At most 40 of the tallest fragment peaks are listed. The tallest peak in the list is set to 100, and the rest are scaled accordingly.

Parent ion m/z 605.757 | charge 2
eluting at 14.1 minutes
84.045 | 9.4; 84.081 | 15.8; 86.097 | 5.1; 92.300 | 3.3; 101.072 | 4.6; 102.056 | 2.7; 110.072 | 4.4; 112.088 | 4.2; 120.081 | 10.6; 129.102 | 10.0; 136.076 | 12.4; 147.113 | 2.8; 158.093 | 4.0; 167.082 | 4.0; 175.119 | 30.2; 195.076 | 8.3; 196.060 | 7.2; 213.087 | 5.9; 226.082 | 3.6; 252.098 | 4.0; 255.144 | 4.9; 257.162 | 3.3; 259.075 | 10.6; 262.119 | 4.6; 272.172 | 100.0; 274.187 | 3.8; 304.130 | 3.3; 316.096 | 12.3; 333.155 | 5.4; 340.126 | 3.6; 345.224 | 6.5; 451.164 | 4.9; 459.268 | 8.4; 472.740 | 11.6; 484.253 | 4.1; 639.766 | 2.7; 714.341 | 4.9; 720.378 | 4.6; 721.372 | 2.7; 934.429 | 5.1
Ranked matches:
  EM(ox)GYTEPDPR (very high)
PTMs: oxidation on M2; Share of listed intensity explained: 59%
Assigned peaks: imm. E-H2O (84.045) | a1+ (102.056) | imm. R-NH3 (112.088) | imm. Y (136.076) | y1-NH3+ (158.093) | y1+ (175.119) | b2-CH4SO+ (213.087) | y2-NH3+ (255.144) | b2-H2O+ (259.075) | y2+ (272.172) | b3-H2O+ (316.096) | y4+ (484.253) | y6+ (714.341) | y8+ (934.429)

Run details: The proteins underwent trypsin digestion. The fragmentation method was HCD.